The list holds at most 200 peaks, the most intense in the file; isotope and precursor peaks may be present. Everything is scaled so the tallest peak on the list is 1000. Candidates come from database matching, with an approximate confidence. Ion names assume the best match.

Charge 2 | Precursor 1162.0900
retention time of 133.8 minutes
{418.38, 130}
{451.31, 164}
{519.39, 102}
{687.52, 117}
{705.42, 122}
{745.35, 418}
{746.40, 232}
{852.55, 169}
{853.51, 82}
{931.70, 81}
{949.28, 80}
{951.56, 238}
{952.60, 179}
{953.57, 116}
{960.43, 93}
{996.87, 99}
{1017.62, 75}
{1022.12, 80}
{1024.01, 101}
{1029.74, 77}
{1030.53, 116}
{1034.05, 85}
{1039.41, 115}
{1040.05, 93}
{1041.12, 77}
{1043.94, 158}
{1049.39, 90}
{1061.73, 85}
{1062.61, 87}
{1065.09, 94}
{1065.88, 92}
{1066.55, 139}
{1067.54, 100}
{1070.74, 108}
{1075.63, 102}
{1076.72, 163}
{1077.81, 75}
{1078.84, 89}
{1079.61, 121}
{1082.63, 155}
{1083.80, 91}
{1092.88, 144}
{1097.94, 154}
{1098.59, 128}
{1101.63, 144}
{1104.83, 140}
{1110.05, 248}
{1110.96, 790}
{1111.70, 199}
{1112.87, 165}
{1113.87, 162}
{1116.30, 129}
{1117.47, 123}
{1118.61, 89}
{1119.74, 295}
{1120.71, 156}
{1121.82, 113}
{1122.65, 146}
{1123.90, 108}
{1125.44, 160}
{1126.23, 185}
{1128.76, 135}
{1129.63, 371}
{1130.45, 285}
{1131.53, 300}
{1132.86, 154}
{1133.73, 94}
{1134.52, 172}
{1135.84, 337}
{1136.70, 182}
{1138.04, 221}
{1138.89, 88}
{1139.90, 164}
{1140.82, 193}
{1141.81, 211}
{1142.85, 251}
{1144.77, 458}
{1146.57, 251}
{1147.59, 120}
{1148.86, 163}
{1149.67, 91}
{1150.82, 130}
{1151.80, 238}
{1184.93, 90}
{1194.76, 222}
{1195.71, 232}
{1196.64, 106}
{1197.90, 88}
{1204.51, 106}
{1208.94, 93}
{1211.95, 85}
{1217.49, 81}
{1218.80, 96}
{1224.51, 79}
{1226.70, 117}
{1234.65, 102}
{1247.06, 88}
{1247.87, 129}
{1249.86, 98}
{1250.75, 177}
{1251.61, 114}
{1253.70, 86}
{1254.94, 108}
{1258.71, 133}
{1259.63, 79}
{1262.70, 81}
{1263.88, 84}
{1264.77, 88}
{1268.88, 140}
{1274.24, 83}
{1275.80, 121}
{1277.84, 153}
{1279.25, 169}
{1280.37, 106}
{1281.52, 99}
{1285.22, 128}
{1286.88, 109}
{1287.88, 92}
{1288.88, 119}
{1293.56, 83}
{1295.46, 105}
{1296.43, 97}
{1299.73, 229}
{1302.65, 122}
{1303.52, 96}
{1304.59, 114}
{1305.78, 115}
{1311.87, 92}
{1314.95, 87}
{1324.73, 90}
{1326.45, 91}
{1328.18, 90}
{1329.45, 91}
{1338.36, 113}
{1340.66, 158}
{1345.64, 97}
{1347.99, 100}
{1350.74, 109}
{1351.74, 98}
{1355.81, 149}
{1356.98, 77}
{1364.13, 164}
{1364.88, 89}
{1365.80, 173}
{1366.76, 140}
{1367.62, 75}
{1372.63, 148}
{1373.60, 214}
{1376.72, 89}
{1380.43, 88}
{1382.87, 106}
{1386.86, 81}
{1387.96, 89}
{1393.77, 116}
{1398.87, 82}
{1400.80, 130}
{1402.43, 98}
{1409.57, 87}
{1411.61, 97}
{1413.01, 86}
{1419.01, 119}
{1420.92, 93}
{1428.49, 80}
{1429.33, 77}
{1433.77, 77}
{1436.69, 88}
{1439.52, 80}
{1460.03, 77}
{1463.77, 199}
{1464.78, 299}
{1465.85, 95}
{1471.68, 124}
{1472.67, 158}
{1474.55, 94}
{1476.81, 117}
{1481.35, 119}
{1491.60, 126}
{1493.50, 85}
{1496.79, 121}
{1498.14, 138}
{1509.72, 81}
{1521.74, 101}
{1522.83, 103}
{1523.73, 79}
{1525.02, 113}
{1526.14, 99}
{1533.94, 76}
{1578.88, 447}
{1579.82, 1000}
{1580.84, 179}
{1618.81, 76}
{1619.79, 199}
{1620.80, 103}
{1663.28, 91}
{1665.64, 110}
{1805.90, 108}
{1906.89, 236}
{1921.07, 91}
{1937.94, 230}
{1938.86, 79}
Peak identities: 418.38 b1, 519.39 b2, 705.42 b3, 745.35 y6, 746.40 y6 M+1, 852.55 b4, 853.51 b4 M+1, 951.56 b5, 952.60 b5 M+1, 1129.63 y10, 1130.45 y10 M+1, 1194.76 b7, 1234.65 b8-NH3, 1372.63 y12, 1463.77 b10, 1471.68 y13, 1578.88 b11
Proposed peptide: [TMTpro]-LTWFVNEGLVDGWDDPR
Conf.: 90%
PTMs: a TMTpro tag on the N-terminus
Calculated mass: 2322.1605 Da
Precursor error: +2.1 ppm
Bonds covered: 8 of 16
Protein: Bifunctional glutamate/proline--tRNA ligase (EPRS1, P07814)
Protein's organism: Homo sapiens
Order not shown by the fragments: N6-E7, G8-V10, G12-R17

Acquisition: Sample origin: Homo sapiens. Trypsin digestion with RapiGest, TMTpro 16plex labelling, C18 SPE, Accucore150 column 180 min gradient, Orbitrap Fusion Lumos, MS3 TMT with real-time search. Cleavage enzyme: trypsin. Fragmentation: CID; instrument: Orbitrap Fusion Lumos. Fragment tolerance: 0.5 m/z.